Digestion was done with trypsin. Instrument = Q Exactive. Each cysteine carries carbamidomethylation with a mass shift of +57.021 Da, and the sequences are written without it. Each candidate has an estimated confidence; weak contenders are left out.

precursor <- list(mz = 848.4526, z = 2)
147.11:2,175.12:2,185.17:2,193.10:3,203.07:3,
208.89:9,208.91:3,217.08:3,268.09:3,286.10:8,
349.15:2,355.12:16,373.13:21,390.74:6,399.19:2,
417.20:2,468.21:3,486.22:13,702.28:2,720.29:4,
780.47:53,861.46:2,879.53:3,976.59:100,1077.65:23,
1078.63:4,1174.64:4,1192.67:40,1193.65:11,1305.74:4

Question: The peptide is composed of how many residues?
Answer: It contains 17 residues.

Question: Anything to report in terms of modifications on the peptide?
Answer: No modifications to list.

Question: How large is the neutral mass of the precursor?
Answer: The value is 1694.891 Da, the product of (m/z − 1.00728) and 2.

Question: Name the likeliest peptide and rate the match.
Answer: DSTSIDTPVPPVVAAAR [confident, 99%]

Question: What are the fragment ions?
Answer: y1 = 175.12 | b2 = 203.07 | int DT = 217.08 | b3-H2O = 286.10 | b4-H2O = 373.13 | y8 2+ = 390.74 | int TSID = 417.20 | b5-H2O = 486.22 | b7-H2O = 702.28 | b7 = 720.29 | y8 = 780.47 | y9 = 879.53 | y10 = 976.59 | y11 = 1077.65 | y12-H2O = 1174.64 | y12 = 1192.67 | y13 = 1305.74

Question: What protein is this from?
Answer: Glutamyl-tRNA(Gln) amidotransferase subunit A (gatA, A0A9R0NT75), residues 239 to 255.

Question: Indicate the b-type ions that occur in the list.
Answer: b2 and b7.